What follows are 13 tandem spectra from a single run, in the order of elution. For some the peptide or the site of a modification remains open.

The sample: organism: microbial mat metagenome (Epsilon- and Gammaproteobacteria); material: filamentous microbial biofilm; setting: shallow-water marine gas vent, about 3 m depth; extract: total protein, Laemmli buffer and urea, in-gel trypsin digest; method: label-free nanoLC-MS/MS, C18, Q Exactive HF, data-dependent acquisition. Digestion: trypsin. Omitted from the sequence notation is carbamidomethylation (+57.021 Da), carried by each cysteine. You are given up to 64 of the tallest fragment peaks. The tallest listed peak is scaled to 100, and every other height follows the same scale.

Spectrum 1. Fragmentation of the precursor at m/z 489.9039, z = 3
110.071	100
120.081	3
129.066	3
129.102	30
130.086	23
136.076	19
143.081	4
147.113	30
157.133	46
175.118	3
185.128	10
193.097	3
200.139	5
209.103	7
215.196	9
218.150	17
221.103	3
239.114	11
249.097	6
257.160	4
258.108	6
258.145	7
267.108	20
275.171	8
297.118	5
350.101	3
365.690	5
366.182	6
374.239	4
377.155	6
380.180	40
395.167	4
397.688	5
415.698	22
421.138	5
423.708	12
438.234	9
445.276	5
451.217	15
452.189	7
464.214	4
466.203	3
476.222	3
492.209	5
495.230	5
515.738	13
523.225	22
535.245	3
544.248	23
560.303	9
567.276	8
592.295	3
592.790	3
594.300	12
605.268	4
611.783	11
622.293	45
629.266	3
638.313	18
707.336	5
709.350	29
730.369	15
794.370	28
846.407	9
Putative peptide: HEQGAVHAAEGYAK - very high, 99%
Modifications: none
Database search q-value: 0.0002
Order taken from the database: H1-E2
Matched peaks: immonium H = 110.07, int. GA = 129.07, y1-H2O = 129.10, y1-NH3 = 130.09, immonium Y = 136.08, int. AA = 143.08, y1 = 147.11, y2-H2O = 200.14, int. HA = 209.10, y2 = 218.15, a2 = 239.11, b2-H2O = 249.10, int. EQ = 258.11, b2 = 267.11, b3-H2O = 377.16, b7++ = 380.18, b3 = 395.17, b8++ = 415.70, y8++ = 423.71, y4 = 438.23, b9++ = 451.22, b4 = 452.19, a5 = 495.23, b10++ = 515.74, b5 = 523.23, b11-H2O++ = 535.25, b11++ = 544.25, y5 = 567.28, y12-H2O++ = 592.30, y12-NH3++ = 592.79, a6 = 594.30, b6-NH3 = 605.27, b6 = 622.29, y6 = 638.31, y7 = 709.35, y8 = 846.41

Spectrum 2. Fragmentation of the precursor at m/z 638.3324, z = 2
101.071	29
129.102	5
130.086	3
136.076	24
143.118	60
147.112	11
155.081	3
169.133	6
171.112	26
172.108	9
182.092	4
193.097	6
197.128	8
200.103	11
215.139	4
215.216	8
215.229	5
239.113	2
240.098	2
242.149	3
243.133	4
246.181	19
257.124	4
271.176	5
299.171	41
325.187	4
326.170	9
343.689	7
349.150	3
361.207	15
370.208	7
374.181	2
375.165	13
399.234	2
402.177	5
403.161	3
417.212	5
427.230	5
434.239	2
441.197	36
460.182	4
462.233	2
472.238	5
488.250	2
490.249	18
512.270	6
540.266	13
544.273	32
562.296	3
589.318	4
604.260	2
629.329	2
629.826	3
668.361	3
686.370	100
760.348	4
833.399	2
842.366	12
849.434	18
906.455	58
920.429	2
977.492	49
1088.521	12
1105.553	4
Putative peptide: GIQAGYPVEDVK - very high, 99%
Modifications: none
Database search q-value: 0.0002
Order taken from the database: G1-I2
Matched peaks: immonium Q = 101.07, y1-H2O = 129.10, y1-NH3 = 130.09, immonium Y = 136.08, a2 = 143.12, y1 = 147.11, int. PV-CO = 169.13, b2 = 171.11, int. QA-CO = 172.11, int. PV = 197.13, int. QA = 200.10, int. IQ = 242.15, y2 = 246.18, int. QAG = 257.12, a3 = 271.18, b3 = 299.17, int. PVE = 326.17, y6++ = 343.69, y3 = 361.21, b4 = 370.21, a5 = 399.23, int. GYPV = 417.21, b5 = 427.23, int. PVED = 441.20, y4-H2O = 472.24, y4 = 490.25, int. PVEDV = 540.27, y10-H2O++ = 544.27, y5 = 589.32, precursor-H2O++ = 629.33, y6-H2O = 668.36, y6 = 686.37, y7 = 849.43, y8 = 906.46, y9 = 977.49, y10-NH3 = 1088.52, y10 = 1105.55

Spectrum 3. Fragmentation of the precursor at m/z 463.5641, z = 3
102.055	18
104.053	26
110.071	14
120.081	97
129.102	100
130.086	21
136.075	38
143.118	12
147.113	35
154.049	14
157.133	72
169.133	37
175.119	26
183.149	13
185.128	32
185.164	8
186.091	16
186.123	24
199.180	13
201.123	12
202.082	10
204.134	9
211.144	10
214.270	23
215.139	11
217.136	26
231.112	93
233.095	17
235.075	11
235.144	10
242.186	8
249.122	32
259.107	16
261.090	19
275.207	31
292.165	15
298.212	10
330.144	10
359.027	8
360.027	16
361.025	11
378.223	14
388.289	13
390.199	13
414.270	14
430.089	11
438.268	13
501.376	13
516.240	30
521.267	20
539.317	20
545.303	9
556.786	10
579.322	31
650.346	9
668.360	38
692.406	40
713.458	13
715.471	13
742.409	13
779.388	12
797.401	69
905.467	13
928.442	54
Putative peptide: EFALMEETYKK - very high, 99%
Modifications: none
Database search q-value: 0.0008
Order taken from the database: E1-F2
Matched peaks: a1 = 102.06, immonium M = 104.05, immonium F = 120.08, y1-H2O = 129.10, y1-NH3 = 130.09, immonium Y = 136.08, y1 = 147.11, a2 = 249.12, b2-H2O = 259.11, y2 = 275.21, b3-H2O = 330.14, y6-H2O++ = 390.20, y3 = 438.27, y8++ = 521.27, y4 = 539.32, y9++ = 556.79, y5-H2O = 650.35, y5 = 668.36, y6-H2O = 779.39, y6 = 797.40, y7 = 928.44

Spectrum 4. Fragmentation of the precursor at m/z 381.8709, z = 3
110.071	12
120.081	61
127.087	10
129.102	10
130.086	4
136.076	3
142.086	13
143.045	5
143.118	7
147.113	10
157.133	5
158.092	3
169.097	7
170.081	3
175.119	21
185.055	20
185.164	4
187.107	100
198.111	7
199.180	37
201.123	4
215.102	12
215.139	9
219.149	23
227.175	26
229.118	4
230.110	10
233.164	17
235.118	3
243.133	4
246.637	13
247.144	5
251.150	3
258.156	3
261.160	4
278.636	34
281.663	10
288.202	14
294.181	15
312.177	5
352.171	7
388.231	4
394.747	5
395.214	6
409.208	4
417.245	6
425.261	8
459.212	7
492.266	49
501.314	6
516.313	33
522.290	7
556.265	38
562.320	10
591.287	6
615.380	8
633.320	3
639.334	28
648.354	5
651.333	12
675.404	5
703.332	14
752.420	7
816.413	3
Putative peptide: DVLLFPHM(ox)R - low, 50% / DVILFPHM(ox)R - low, 50%
These differ only by I and L, which have the same mass.
Matched peaks (best match): immonium H = 110.07, immonium F = 120.08, y1-NH3 = 158.09, y1 = 175.12, a2 = 187.11, y3-CH4SO++ = 198.11, b2 = 215.10, y3++ = 230.11, y4-CH4SO++ = 246.64, y2-CH4SO = 258.16, y4++ = 278.64, y5++ = 352.17, y3-CH4SO = 395.21, y3 = 459.21, y4-CH4SO = 492.27, y4 = 556.27, y5-CH4SO = 639.33, y5 = 703.33, y6-CH4SO = 752.42, y6 = 816.41

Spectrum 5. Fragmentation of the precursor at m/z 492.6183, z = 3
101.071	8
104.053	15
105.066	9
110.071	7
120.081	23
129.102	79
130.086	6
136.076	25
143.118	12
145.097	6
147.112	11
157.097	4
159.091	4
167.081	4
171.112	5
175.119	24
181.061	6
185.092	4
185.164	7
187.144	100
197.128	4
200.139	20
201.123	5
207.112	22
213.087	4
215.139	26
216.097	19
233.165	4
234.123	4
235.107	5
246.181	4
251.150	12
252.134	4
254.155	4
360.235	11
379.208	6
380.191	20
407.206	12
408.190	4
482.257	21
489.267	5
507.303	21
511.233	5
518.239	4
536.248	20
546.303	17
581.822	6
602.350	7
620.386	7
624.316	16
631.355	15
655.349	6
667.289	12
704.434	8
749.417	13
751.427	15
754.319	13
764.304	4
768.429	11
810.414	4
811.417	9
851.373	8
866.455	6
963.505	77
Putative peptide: TLVAKPDMLFGKR - very high, 99%
Modifications: none
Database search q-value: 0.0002
Order taken from the database: T1-L2, G11-K12
Matched peaks: immonium M = 104.05, immonium F = 120.08, int. VA-CO = 143.12, int. VA = 171.11, y1 = 175.12, int. PD-CO = 185.09, a2 = 187.14, b2-H2O = 197.13, int. AK = 200.14, int. PD = 213.09, b2 = 215.14, y4++ = 254.16, y3 = 360.24, y8++ = 482.26, y4 = 507.30, y9++ = 546.30, y10++ = 581.82, y5 = 620.39, y11++ = 631.36, y6 = 751.43, y7 = 866.46, y8 = 963.51

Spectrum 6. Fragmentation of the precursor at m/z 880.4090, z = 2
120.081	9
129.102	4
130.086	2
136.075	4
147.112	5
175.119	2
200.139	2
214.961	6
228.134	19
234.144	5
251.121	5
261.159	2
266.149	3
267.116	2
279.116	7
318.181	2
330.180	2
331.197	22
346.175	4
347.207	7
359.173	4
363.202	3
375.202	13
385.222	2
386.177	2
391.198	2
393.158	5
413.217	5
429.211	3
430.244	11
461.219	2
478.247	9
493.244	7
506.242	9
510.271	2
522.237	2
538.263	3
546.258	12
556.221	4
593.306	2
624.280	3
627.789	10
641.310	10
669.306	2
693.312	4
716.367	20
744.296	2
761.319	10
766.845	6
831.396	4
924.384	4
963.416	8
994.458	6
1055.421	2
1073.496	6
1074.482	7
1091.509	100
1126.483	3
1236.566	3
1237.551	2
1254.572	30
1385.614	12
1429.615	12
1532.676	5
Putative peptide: GGIFMYPYDNRDPSK - very high, 99%
Modifications: none
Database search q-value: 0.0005
Order taken from the database: G1-I3, N10-D12
Matched peaks: immonium F = 120.08, y1-H2O = 129.10, y1-NH3 = 130.09, immonium Y = 136.08, y1 = 147.11, a3 = 200.14, b3 = 228.13, y2 = 234.14, int. FM-CO = 251.12, int. IF = 261.16, int. FM = 279.12, int. GIF = 318.18, y3 = 331.20, a4 = 347.21, b4 = 375.20, int. DNR = 386.18, a5 = 478.25, b5 = 506.24, y9++ = 546.26, y10++ = 627.79, a6 = 641.31, b6 = 669.31, y11++ = 693.31, y6 = 716.37, int. PYDNRD = 761.32, y12++ = 766.85, y7 = 831.40, y8 = 994.46, y9-H2O = 1073.50, y9-NH3 = 1074.48, y9 = 1091.51, y10-H2O = 1236.57, y10-NH3 = 1237.55, y10 = 1254.57, y11 = 1385.61, b12 = 1429.62, y12 = 1532.68

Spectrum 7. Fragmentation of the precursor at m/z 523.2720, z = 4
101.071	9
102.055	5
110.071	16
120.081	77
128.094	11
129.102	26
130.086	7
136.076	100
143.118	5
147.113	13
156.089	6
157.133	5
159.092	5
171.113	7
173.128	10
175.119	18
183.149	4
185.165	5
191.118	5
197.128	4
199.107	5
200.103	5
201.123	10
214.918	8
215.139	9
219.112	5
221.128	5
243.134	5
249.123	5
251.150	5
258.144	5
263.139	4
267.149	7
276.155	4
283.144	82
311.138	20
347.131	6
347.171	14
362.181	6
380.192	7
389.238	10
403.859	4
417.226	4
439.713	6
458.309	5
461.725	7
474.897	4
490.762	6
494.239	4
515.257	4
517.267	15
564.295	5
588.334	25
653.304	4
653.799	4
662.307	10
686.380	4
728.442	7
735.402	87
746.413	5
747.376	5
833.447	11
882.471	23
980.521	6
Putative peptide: EIHLGGGTPTFFSSENLKR - high, 90%
Modifications: none
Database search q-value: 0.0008
Order taken from the database: E1-I2, L4-T10, S14-K18
Matched peaks: a1 = 102.06, immonium H = 110.07, immonium F = 120.08, y1 = 175.12, a2 = 215.14, b2 = 243.13, b3-H2O = 362.18, b3 = 380.19, y7++ = 417.23, y8++ = 490.76, y9++ = 564.30, y6 = 746.41, b8-H2O = 747.38, y7 = 833.45, y8 = 980.52

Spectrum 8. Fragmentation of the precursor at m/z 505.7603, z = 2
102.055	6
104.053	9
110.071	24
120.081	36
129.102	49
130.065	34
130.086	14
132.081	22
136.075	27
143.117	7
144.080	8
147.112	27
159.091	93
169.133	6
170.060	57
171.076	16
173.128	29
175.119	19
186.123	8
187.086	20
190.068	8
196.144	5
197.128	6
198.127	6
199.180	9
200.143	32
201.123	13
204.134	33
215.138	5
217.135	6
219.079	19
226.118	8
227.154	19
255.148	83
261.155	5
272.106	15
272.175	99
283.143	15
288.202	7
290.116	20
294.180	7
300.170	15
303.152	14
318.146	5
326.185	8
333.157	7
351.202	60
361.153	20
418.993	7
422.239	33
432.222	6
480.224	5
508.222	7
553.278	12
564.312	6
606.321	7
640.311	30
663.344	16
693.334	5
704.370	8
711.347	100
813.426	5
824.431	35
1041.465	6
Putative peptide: WLASMAFGK - very high, 99%
Modifications: none
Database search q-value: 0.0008
Order taken from the database: none
Matched peaks: immonium M = 104.05, immonium F = 120.08, y1-H2O = 129.10, y1-NH3 = 130.09, y1 = 147.11, immonium W = 159.09, y2-H2O = 186.12, y2 = 204.13, int. SM = 219.08, int. ASM-H2O = 272.11, a2 = 272.18, int. ASM = 290.12, b2 = 300.17, y3 = 351.20, int. ASMA = 361.15, y4 = 422.24, y5 = 553.28, y6 = 640.31, y7-H2O = 693.33, y7 = 711.35, y8 = 824.43

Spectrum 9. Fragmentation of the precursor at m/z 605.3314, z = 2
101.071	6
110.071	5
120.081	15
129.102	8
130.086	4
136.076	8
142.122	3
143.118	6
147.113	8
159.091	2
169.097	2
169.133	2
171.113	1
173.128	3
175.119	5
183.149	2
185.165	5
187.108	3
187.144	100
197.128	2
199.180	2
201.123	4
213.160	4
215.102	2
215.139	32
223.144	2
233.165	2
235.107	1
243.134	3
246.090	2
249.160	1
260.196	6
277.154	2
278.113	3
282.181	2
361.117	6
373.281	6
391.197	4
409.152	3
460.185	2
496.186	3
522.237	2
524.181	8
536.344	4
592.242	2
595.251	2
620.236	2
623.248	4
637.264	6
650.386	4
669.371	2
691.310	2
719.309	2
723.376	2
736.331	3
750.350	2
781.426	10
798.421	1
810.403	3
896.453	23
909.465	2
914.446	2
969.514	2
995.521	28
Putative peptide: TLVDMNYLLK - very high, 99%
Modifications: none
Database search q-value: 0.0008
Order taken from the database: T1-L2
Matched peaks: y1-H2O = 129.10, y1-NH3 = 130.09, immonium Y = 136.08, y1 = 147.11, int. LV-CO = 185.17, int. VD-CO = 187.11, a2 = 187.14, b2-H2O = 197.13, int. LV = 213.16, int. VD = 215.10, b2 = 215.14, int. MN = 246.09, int. YL-CO = 249.16, y2 = 260.20, int. YL = 277.15, int. NY = 278.11, int. DMN = 361.12, y3 = 373.28, int. NYL = 391.20, int. MNY = 409.15, int. VDMN = 460.19, int. MNYL = 522.24, int. DMNY = 524.18, y4 = 536.34, y5 = 650.39, y6 = 781.43, y7 = 896.45, y8 = 995.52

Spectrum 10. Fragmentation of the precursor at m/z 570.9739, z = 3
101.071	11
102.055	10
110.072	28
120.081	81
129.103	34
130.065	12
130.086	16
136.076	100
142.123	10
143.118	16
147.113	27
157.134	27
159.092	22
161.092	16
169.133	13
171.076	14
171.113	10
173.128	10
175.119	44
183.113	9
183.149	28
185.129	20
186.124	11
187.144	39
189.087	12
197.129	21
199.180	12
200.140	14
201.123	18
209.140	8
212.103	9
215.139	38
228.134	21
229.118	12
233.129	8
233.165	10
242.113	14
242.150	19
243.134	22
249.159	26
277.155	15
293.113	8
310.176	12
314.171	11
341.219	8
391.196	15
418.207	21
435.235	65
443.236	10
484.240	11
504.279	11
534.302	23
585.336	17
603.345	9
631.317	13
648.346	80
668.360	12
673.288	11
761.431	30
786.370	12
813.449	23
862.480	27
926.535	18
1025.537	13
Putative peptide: TSALELAYTLNVPYR - very high, 99%
Modifications: none
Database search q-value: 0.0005
Order taken from the database: T1-S2, A3-A7, P13-Y14
Matched peaks: immonium E = 102.06, immonium Y = 136.08, a2 = 161.09, b2-H2O = 171.08, y1 = 175.12, b2 = 189.09, b3-H2O = 242.11, int. ALE = 314.17, y3-NH3 = 418.21, y3 = 435.24, b5-H2O = 484.24, y4 = 534.30, y5-NH3 = 631.32, y5 = 648.35, b7-H2O = 668.36, y6 = 761.43, y7 = 862.48, y8 = 1025.54

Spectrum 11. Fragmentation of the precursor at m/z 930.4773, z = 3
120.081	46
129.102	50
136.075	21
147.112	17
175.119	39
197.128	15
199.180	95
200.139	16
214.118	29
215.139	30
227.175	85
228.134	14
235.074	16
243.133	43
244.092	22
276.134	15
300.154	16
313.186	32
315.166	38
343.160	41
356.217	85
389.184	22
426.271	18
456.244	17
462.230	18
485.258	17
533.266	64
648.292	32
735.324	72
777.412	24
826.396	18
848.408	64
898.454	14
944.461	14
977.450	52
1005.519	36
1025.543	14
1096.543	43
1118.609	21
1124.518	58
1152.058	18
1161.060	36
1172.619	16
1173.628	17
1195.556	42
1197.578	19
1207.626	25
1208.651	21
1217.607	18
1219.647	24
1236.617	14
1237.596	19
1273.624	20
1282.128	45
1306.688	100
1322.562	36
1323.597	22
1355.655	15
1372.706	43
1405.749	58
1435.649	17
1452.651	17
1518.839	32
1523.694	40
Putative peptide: ILEIEGLEQLKAEQAFELSDASAER - very high, 99%
Modifications: none
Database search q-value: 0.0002
Order taken from the database: G6-Q9, E13-Q14, S22-E24
Matched peaks: immonium F = 120.08, y1 = 175.12, a2 = 199.18, int. KA = 200.14, int. LE-CO = 215.14, b2 = 227.18, int. LE = 243.13, int. IEG = 300.15, b3 = 356.22, y4 = 462.23, int. LEIE = 485.26, y5 = 533.27, y6 = 648.29, y7 = 735.32, y15++ = 826.40, y8 = 848.41, y9 = 977.45, b9 = 1025.54, y20++ = 1096.54, y10 = 1124.52, y21-H2O++ = 1152.06, y21++ = 1161.06, y11 = 1195.56, y22++ = 1217.61, y23-NH3++ = 1273.62, y23++ = 1282.13, y13 = 1452.65, y14 = 1523.69

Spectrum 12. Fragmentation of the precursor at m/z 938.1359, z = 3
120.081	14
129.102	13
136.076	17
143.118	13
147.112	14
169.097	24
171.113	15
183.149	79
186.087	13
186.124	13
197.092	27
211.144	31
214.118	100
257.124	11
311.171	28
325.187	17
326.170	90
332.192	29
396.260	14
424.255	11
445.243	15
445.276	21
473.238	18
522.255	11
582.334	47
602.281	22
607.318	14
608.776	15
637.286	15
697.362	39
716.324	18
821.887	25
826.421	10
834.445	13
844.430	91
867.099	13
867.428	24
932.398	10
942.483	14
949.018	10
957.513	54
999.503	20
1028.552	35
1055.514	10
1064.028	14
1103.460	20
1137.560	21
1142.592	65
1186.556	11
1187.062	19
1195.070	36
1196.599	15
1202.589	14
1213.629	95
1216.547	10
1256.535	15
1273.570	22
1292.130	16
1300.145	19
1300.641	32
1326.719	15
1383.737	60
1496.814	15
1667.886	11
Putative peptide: VNPIDFENSEGNLGIANAIFDHLGQK - very high, 99%
Modifications: none
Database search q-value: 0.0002
Order taken from the database: V1-N2, S9-E10, G11-N12, G24-Q25
Matched peaks: immonium F = 120.08, y1-H2O = 129.10, int. LG-CO = 143.12, y1 = 147.11, int. LG = 171.11, int. PI-CO = 183.15, int. AN = 186.09, a2 = 186.12, b2-NH3 = 197.09, int. PI = 211.14, b2 = 214.12, int. ANA = 257.12, b3 = 311.17, int. NPI = 325.19, int. PID = 326.17, y3 = 332.19, a4 = 396.26, b4 = 424.26, y4 = 445.28, int. PIDF = 473.24, b5-NH3 = 522.26, y5 = 582.33, int. PIDFE = 602.28, y11++ = 607.32, y6 = 697.36, int. PIDFEN = 716.32, y7-H2O = 826.42, y16++ = 834.45, y7 = 844.43, y24+++ = 867.10, y24+++ iso1 = 867.43, y18++ = 942.48, y8 = 957.51, y19++ = 999.50, y9 = 1028.55, y20-NH3++ = 1055.51, y20++ = 1064.03, y21++ = 1137.56, y10 = 1142.59, y22-NH3++ = 1186.56, y22-NH3++ iso1 = 1187.06, y22++ = 1195.07, y11-NH3 = 1196.60, y11 = 1213.63, y24++ = 1300.15, y24++ iso1 = 1300.64, y12 = 1326.72, y13 = 1383.74, y14 = 1496.81, y16 = 1667.89

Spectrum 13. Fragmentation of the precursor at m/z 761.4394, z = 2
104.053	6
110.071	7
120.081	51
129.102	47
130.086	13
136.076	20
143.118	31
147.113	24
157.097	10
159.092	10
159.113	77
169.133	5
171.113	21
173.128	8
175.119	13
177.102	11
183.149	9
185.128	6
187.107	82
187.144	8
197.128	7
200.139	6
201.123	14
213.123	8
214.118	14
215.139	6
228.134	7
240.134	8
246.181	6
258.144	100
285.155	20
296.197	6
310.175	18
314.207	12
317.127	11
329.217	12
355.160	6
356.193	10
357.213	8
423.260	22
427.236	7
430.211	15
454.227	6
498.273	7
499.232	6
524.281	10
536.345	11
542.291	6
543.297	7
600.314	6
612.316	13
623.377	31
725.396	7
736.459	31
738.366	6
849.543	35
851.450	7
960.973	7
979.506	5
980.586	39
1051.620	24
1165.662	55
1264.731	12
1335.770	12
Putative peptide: SVGINAMILSLLYK - very high, 99%
Modifications: none
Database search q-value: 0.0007
Order taken from the database: S1-V2, G3-I4
Matched peaks: immonium M = 104.05, y1-H2O = 129.10, y1-NH3 = 130.09, immonium Y = 136.08, int. GI-CO = 143.12, y1 = 147.11, int. VG = 157.10, a2 = 159.11, int. GI = 171.11, int. LS-CO = 173.13, b2 = 187.11, int. IN-CO = 200.14, int. LS = 201.12, int. IN = 228.13, int. GIN = 285.16, int. ILS-H2O = 296.20, y2 = 310.18, int. ILS = 314.21, int. NAM = 317.13, a4 = 329.22, int. GINA = 356.19, b4 = 357.21, y3 = 423.26, int. INAM = 430.21, b5-NH3 = 454.23, b6-H2O = 524.28, y4 = 536.35, b6 = 542.29, y5 = 623.38, y6 = 736.46, y7 = 849.54, y8 = 980.59, y9 = 1051.62, y10 = 1165.66, y12 = 1335.77